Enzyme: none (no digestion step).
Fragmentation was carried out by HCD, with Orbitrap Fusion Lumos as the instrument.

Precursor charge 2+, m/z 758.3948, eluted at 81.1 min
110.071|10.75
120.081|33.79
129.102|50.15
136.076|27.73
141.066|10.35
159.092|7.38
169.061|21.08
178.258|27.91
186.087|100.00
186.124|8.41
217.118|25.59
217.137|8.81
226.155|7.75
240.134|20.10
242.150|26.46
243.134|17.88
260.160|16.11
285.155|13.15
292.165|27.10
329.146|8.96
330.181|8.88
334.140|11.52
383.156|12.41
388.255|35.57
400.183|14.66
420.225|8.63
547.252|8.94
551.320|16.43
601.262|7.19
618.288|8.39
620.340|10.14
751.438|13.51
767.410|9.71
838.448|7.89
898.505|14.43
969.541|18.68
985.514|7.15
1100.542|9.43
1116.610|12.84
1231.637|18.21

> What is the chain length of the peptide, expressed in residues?
It contains 13 residues.

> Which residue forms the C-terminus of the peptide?
Leucine or isoleucine, written L/I.

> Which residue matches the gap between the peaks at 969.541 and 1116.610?
Gap of 147.069 observed, consistent with residue mass 147.068 for phenylalanine (F).

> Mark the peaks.
260.160 is y2 +QL | 388.255 is y3 +K | 551.320 is y4 +Y | 751.438 is y6 +SL | 898.505 is y7 +F | 969.541 is y8 +A | 1116.610 is y9 +F | 1231.637 is y10 +D | 186.087 is b2 +AN | 285.155 is b3 +V | 400.183 is b4 +D | 547.252 is b5 +F | 618.288 is b6 +A | 242.150 is y2-H2O | 243.134 is y2-NH3 | 169.061 is b2-NH3 | 383.156 is b4-NH3 | 601.262 is b6-NH3 | 292.165 is YK internal | 329.146 is NVD internal | 334.140 is DFA internal | 420.225 is YKQ internal | 120.081 is immonium F | 136.076 is immonium Y

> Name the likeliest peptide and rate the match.
ANVDFAFSLYKQL
Estimated confidence: firm

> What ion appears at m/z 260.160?
m/z 260.160 is due to y2, that is, the last 2 residues (QL), charge 1+.

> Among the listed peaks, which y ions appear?
y2, y3, y4, y6, y7, y8, y9 and y10.

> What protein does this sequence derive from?
Alpha-1-antichymotrypsin (SERPINA3, P01011), residues 52 to 64.